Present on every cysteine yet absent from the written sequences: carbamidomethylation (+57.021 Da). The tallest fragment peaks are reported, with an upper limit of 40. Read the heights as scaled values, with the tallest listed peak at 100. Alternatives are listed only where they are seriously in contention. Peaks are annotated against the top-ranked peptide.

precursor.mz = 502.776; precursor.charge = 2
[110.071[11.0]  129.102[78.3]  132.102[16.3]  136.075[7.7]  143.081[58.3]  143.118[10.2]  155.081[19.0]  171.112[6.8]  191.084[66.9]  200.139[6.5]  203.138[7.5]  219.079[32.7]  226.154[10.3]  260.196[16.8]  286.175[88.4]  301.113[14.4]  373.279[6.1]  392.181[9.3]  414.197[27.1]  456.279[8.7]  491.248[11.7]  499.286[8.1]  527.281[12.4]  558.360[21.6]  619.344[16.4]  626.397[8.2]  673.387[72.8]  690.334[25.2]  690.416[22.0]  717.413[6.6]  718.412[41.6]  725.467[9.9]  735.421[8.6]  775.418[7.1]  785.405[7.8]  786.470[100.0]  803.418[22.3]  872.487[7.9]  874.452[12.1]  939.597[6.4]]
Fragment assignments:
132.102 → y1
191.084 → a2
219.079 → b2
260.196 → y2
301.113 → int(DAN)
373.279 → y3
414.197 → int(IDAN)
558.360 → y5
673.387 → y6
786.470 → y7
Potential peptides:
1) SMIDANLKL, probability 99%
Modifications: none
Monoisotopic mass: 1003.5372 Da
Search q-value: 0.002

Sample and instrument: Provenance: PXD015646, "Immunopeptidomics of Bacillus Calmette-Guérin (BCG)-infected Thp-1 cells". Sample details: organism: Homo sapiens infected with Mycobacterium bovis BCG; strain: THP-1; material: macrophage-like cells (PMA-differentiated); treatment: infection with BCG-GFP; extract: HLA class I-bound peptides (W6/32 immunoprecipitation); fraction: pooled even HPLC fractions. The spectra come from peptides that were not subjected to protease digestion. Instrument | Orbitrap Fusion Lumos.